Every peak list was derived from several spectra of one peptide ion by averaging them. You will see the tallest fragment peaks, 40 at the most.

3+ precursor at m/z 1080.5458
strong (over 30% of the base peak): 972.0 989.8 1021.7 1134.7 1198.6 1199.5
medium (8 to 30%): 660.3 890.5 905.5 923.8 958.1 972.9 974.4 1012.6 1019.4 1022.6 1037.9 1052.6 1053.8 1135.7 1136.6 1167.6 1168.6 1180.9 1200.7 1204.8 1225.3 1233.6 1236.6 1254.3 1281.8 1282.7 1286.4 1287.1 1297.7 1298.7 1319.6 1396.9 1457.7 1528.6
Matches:
1) ALAAGADVVHFDVM[Oxidation]DNHYVPNLTIGPM[Oxidation]VLK, fairly confident
Modified residues: oxidation on M14 and oxidation on M27
Formula: C145H227N37O43S2
Monoisotopic mass: 3238.6155 Da
Annotated peaks:
y6 660.3
y11 1198.6
y12 1297.7
y21++ 1236.6
y22++ 1286.4
y26++ 1457.7
y28+++ 1019.4
b10 905.5
b11 1052.6
b12 1167.6
b17++ 890.5
b19++ 1021.7
b25++ 1319.6
b19-H2O++ 1012.6
b23-H2O++ 1225.3
b24-H2O++ 1281.8
b18++ or y26+++ 972.0
b15 or y28++ 1528.6
y11 M+1 1199.5

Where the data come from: Species sampled: Escherichia coli. The fragments were produced by CID. Fragment tolerance: 0.5 m/z.